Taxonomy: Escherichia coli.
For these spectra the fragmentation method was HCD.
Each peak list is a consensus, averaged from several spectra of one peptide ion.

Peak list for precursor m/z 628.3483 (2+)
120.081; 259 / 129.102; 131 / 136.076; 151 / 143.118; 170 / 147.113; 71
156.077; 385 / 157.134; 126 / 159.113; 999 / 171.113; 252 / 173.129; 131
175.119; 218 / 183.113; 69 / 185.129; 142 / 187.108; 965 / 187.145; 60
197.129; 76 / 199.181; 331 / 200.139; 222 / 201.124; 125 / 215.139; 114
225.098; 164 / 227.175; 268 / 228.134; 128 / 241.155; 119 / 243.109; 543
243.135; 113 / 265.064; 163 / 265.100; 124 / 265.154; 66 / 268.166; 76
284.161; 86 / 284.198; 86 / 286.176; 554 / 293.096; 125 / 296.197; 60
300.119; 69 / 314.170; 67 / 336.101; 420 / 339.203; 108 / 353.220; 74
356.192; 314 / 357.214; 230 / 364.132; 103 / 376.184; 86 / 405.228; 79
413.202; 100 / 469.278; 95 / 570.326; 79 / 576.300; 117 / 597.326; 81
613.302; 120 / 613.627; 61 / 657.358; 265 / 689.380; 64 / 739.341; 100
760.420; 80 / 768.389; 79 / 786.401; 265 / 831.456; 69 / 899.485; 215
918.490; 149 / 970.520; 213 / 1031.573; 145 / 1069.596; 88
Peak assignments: 156.08 = y1 +H; 243.11 = y2 +S; 356.19 = y3 +I; 469.28 = y4 +I; 570.33 = y5 +T; 657.36 = y6 +S; 786.40 = y7 +E; 899.49 = y8 +L; 970.52 = y9 +A; 1069.60 = y10 +V; 187.11 = b2 +SV; 286.18 = b3 +V; 357.21 = b4 +A; 225.10 = y2-H2O; 768.39 = y7-H2O; 268.17 = b3-H2O; 339.20 = b4-H2O; 159.11 = a2; 143.12 = internal VA-CO; 157.13 = internal AL-CO; 171.11 = internal VA; 173.13 = internal IS-CO; 183.11 = internal IS-H2O; 185.13 = internal AL; 187.15 = internal TI-CO; 197.13 = internal TI-H2O; 199.18 = internal II-CO; 201.12 = internal IS; 215.14 = internal TI; 227.18 = internal II; 243.14 = internal LE; 284.20 = internal VAL; 314.17 = internal ALE
Best match: SVVALESTIISH
Estimated confidence: 99%
Chemical formula: C55H94N14O19